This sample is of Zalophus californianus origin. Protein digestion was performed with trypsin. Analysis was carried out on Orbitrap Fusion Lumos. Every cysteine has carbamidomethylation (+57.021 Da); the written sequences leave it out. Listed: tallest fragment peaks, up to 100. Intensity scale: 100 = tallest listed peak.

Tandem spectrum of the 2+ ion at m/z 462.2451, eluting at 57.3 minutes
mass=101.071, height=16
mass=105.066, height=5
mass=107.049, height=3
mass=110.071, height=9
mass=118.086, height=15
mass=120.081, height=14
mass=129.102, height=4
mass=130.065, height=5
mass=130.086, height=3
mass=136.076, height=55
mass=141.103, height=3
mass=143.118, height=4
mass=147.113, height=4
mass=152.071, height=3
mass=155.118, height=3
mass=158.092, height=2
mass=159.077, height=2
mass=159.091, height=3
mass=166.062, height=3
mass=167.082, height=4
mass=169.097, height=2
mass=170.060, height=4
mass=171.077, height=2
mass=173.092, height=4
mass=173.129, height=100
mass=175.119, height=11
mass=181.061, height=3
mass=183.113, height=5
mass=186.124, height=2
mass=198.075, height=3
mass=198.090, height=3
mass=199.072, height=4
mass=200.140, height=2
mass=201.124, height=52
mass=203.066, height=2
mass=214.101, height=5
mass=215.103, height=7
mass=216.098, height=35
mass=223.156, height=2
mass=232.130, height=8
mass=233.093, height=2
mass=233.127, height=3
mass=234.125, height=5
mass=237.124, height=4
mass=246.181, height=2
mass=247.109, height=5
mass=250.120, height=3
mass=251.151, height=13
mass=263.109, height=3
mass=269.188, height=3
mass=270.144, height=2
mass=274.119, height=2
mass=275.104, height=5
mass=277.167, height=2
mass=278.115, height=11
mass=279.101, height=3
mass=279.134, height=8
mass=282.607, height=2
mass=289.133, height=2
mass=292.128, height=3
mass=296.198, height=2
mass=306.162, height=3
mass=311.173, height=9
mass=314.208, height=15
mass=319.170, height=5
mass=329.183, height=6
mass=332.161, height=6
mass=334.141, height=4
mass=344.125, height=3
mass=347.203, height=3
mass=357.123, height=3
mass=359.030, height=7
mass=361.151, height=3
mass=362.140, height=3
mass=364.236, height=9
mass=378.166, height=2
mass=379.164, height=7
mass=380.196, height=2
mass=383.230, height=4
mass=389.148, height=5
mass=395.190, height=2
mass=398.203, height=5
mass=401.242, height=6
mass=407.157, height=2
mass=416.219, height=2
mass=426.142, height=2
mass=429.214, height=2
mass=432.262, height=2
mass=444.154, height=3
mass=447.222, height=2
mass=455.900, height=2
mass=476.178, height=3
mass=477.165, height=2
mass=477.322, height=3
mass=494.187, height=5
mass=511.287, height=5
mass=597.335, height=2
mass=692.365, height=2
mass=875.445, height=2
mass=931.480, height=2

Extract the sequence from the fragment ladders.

A precursor at m/z 462.2451 with charge 2+ means a neutral mass of 922.476 Da.

y-ion ladder, read starting at the C-terminus, from H2O plus a proton (19.018):
y1 118.086: +99.068 = V
y2 232.130: +114.044 = N
y3 395.190: +163.060 = Y
From the last y ion to the whole peptide (MH+): 528.29 = a gap, left open

b ions, from the N-terminus, starting at a proton (1.007):
b2 201.124: +200.117 = a gap that fits L/I + S, or T + V (order open)
b3 314.208: +113.084 = L/I
b4 401.242: +87.034 = S
b6 692.365: +291.123 = a gap that fits Q + Y (order open)
Subtract the last b ion from the whole peptide (MH+, less water): 213.11 = a gap that fits G + R, or N + V (order open)

The complement of y 395.190 lies 128.06 from b 401.242: Q

Together the steps give [200.117]LSQYNV, with each open stretch written as its mass. Read L as L or I.

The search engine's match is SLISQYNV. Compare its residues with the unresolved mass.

- SL: calculated 200.116, observed 200.117
Its calculated mass is 922.476 Da, and the precursor gives 922.476.

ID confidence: confident
Peak annotations:
imm(Q) 101.071
y1 118.086
imm(Y) 136.076
a2 173.129
b2-H2O 183.113
internal SQ-H2O 198.090
b2 201.124
y2-NH3 215.103
internal SQ 216.098
y2 232.130
internal YN-CO 250.120
internal YN 278.115
internal QY 292.128
b3-H2O 296.198
internal ISQ-H2O 311.173
b3 314.208
internal ISQ 329.183
internal SQY-H2O 361.151
y3-NH3 378.166
internal SQY 379.164
b4-H2O 383.230
y3 395.190
b4 401.242
b5-H2O 511.287
b6 692.365